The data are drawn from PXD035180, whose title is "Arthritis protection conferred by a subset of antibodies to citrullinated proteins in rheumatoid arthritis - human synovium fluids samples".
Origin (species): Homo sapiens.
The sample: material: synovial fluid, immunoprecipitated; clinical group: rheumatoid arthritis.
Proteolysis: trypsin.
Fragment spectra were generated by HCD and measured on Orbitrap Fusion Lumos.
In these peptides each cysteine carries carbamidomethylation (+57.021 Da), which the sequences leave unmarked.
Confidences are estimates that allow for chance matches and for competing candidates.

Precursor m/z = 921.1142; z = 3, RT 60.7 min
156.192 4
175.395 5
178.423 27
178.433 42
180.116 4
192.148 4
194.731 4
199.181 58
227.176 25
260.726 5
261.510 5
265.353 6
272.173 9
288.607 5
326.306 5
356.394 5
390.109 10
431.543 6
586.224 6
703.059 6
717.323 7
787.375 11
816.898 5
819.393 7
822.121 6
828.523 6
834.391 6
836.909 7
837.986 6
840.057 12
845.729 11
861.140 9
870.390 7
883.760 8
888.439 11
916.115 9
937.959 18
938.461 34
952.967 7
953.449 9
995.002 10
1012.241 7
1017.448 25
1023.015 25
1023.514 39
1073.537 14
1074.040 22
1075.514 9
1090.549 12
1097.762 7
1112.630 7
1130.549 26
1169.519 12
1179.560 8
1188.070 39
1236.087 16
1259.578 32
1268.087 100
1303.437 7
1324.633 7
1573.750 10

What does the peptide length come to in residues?
It has 24 residues.

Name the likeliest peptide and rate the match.
1. IICDNTGITTVSKNNIFM(+15.99)SNSYPR (prob. 99%)

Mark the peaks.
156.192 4 unknown
175.395 5 unknown
178.423 27 unknown
178.433 42 unknown
180.116 4 unknown
192.148 4 unknown
194.731 4 unknown
199.181 58 a(2)
227.176 25 b(2)
260.726 5 unknown
261.510 5 unknown
265.353 6 unknown
272.173 9 y(2)
288.607 5 unknown
326.306 5 unknown
356.394 5 unknown
390.109 10 int CDN
431.543 6 unknown
586.224 6 unknown
703.059 6 unknown
717.323 7 b(6)
787.375 11 y(13)++
816.898 5 unknown
819.393 7 unknown
822.121 6 unknown
828.523 6 unknown
834.391 6 unknown
836.909 7 y(14)++
837.986 6 unknown
840.057 12 unknown
845.729 11 y(22)+++
861.140 9 unknown
870.390 7 y(7)
883.760 8 unknown
888.439 11 unknown
916.115 9 unknown
937.959 18 y(16)++
938.461 34 y(16)++ 13C
952.967 7 unknown
953.449 9 y(8)-CH4SO
995.002 10 unknown
1012.241 7 unknown
1017.448 25 y(8)
1023.015 25 y(18)++
1023.514 39 y(18)++ 13C
1073.537 14 y(19)++
1074.040 22 y(19)++ 13C
1075.514 9 unknown
1090.549 12 unknown
1097.762 7 unknown
1112.630 7 unknown
1130.549 26 unknown
1169.519 12 unknown
1179.560 8 y(21)-NH3++
1188.070 39 y(21)++
1236.087 16 y(22)-CH4SO++
1259.578 32 y(22)-NH3++
1268.087 100 y(22)++
1303.437 7 unknown
1324.633 7 y(23)++
1573.750 10 y(13)